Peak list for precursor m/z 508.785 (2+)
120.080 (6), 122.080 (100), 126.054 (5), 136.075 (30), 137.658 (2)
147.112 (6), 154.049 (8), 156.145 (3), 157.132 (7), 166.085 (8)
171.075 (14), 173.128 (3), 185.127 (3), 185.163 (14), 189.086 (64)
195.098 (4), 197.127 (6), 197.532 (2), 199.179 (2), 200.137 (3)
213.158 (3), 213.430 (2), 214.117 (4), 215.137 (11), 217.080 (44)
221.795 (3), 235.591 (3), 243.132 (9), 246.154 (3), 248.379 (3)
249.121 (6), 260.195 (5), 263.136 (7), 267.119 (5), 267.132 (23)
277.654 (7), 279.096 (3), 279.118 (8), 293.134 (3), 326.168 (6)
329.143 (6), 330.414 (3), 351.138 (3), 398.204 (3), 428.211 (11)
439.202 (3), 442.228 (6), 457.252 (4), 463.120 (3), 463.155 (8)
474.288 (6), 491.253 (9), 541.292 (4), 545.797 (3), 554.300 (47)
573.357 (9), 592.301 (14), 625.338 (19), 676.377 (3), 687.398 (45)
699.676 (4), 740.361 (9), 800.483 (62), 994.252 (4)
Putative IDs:
- SEINVDVLK	0.99
PTMs: none; Share of listed intensity explained: 36%; Backbone bonds with an ion: 6 of 8; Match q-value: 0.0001; Neutral mass: 1015.555 Da; Residues whose order the peaks leave open: S1-E2, D6-V7
Explained peaks: 147.112 -> y1, 260.195 -> y2, 474.288 -> y4, 573.357 -> y5, 687.398 -> y6, 800.483 -> y7, 217.080 -> b2, 189.086 -> a2, 329.143 -> int NVD, 428.211 -> int NVDV, 442.228 -> int INVD

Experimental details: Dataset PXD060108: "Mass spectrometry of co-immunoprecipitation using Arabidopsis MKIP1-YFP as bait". The biological material was derived from Arabidopsis thaliana. Sample details: strain: Col-0; extract: anti-YFP co-immunoprecipitate. Proteolysis was carried out with trypsin. Instrument | Q Exactive. Fragments with a clear isotope pattern were recalculated as singly charged ions.